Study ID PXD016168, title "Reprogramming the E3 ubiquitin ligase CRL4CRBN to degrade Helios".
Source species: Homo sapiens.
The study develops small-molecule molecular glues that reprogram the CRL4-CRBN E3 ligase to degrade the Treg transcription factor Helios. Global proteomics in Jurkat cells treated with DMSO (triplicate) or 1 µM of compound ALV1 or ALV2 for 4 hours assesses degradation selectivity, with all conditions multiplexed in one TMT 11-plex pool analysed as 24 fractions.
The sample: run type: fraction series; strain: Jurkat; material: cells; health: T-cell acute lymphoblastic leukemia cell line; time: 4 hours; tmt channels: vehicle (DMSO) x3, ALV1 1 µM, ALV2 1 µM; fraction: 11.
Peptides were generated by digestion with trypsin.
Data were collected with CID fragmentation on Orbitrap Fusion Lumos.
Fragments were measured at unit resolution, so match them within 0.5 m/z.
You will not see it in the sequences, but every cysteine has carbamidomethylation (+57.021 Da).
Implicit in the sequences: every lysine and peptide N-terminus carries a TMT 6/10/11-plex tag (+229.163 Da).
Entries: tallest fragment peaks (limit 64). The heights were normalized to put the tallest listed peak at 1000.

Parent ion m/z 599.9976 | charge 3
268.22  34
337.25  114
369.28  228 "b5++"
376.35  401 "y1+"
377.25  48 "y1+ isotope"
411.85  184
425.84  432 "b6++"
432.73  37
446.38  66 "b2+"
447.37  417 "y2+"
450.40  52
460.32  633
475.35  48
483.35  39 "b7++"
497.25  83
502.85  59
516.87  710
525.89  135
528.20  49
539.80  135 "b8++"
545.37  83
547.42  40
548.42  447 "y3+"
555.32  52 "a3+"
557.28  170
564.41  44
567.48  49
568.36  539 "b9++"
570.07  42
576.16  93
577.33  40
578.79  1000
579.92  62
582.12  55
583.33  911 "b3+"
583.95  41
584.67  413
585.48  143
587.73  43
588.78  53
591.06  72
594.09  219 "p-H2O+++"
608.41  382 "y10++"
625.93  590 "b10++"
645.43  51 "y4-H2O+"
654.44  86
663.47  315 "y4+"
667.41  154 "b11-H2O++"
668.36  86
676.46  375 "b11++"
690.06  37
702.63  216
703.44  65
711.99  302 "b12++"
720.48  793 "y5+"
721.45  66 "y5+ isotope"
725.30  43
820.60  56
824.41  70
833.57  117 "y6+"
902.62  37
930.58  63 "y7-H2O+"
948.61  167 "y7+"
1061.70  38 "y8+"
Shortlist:
- SEHPGLS(+27.99)IGDTAK: fairly high
Modified residues: formylation on S7
Theoretical neutral mass: 1796.9674 Da
Precursor mass error: +2.0 ppm
Explained intensity: 58%
Bond coverage: 10 of 12
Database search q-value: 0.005
Source protein: High mobility group protein B2 (HMGB2, P26583)
Species: Homo sapiens
Measured neutral mass: 1796.971 Da